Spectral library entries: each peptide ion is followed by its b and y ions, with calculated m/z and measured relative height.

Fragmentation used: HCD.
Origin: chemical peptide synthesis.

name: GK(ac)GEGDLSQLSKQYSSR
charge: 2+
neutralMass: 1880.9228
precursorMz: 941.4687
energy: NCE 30
Product m/z & norm. int. & ion \\
175.119 & 10 & y1 \\
228.134 & 38 & b2 \\
262.151 & 8 & y2 \\
285.156 & 19 & b3 \\
349.183 & 26 & y3 \\
414.198 & 10 & b4 \\
512.246 & 38 & y4 \\
548.791 & 3 & y9^2 \\
586.247 & 13 & b6 \\
592.307 & 7 & y10^2 \\
640.305 & 45 & y5 \\
648.849 & 18 & y11^2 \\
699.331 & 13 & b7 \\
706.362 & 8 & y12^2 \\
734.873 & 38 & y13^2 \\
768.400 & 30 & y6 \\
786.363 & 4 & b8 \\
799.394 & 23 & y14^2 \\
827.905 & 100 & y15^2 \\
855.432 & 72 & y7 \\
912.958 & 14 & y16^2 \\
914.421 & 6 & b9 \\
968.516 & 49 & y8 \\
1027.505 & 9 & b10 \\
1096.575 & 35 & y9 \\
1183.607 & 77 & y10 \\
1242.632 & 3 & b12 \\
1296.691 & 45 & y11 \\
1370.691 & 11 & b13 \\
1411.718 & 9 & y12 \\
1468.739 & 32 & y13 \\
1533.754 & 3 & b14 \\
1654.803 & 30 & y15 \\
$$$$

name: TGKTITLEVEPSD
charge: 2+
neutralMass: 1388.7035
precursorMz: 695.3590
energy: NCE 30
Product m/z & norm. int. & ion \\
221.077 & 15 & y2 \\
287.171 & 2 & b3 \\
318.130 & 100 & y3 \\
388.219 & 2 & b4 \\
422.742 & 3 & b8^2 \\
447.172 & 5 & y4 \\
501.303 & 6 & b5 \\
602.351 & 4 & b6 \\
715.435 & 5 & b7 \\
844.477 & 7 & b8 \\
943.546 & 6 & b9 \\
1072.589 & 12 & b10 \\
$$$$

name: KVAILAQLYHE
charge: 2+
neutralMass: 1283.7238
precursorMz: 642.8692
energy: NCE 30
Product m/z & norm. int. & ion \\
148.060 & 7 & y1 \\
228.171 & 30 & b2 \\
285.119 & 100 & y2 \\
299.208 & 20 & b3 \\
412.292 & 29 & b4 \\
448.183 & 36 & y3 \\
525.376 & 20 & b5 \\
561.267 & 20 & y4 \\
569.343 & 25 & b10^2 \\
596.413 & 11 & b6 \\
689.325 & 14 & y5 \\
724.472 & 9 & b7 \\
760.362 & 54 & y6 \\
837.556 & 12 & b8 \\
873.446 & 59 & y7 \\
986.531 & 27 & y8 \\
1000.619 & 25 & b9 \\
1057.568 & 87 & y9 \\
1156.636 & 27 & y10 \\
$$$$

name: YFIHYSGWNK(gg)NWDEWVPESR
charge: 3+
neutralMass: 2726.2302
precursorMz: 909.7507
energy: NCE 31
Product m/z & norm. int. & ion \\
175.119 & 4 & y1 \\
262.151 & 20 & y2 \\
311.139 & 13 & b2 \\
391.194 & 4 & y3 \\
488.246 & 100 & y4 \\
561.282 & 10 & b4 \\
587.315 & 23 & y5 \\
705.833 & 6 & b10^2 \\
724.345 & 8 & b5 \\
773.394 & 24 & y6 \\
811.377 & 9 & b6 \\
868.399 & 6 & b7 \\
902.437 & 25 & y7 \\
1017.464 & 35 & y8 \\
1054.478 & 9 & b8 \\
1152.515 & 8 & y17^2 \\
1168.521 & 10 & b9 \\
1203.543 & 16 & y9 \\
1317.586 & 9 & y10 \\
$$$$

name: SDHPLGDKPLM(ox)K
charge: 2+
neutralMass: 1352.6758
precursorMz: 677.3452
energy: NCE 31
Product m/z & norm. int. & ion \\
147.113 & 11 & y1 \\
294.148 & 11 & y2 \\
340.125 & 100 & b3 \\
437.178 & 10 & b4 \\
504.285 & 29 & y4 \\
507.786 & 27 & y9^2 \\
550.262 & 13 & b5 \\
576.316 & 42 & y10^2 \\
604.292 & 9 & b11^2 \\
632.380 & 19 & y5 \\
722.310 & 17 & b7 \\
804.428 & 20 & y7 \\
917.512 & 12 & y8 \\
1014.565 & 92 & y9 \\
1060.542 & 7 & b10 \\
$$$$

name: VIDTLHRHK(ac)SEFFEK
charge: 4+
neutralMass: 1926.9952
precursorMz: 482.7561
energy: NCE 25
Product m/z & norm. int. & ion \\
147.113 & 2 & y1 \\
213.160 & 4 & b2 \\
500.597 & 1 & y11^3 \\
534.279 & 7 & y12^3 \\
572.622 & 100 & y13^3 \\
610.316 & 72 & y14^3 \\
625.320 & 2 & y9^2 \\
693.849 & 4 & y10^2 \\
750.391 & 2 & y11^2 \\
753.397 & 1 & b12^2 \\
786.367 & 2 & y6 \\
800.915 & 1 & y12^2 \\
858.429 & 1 & y13^2 \\
$$$$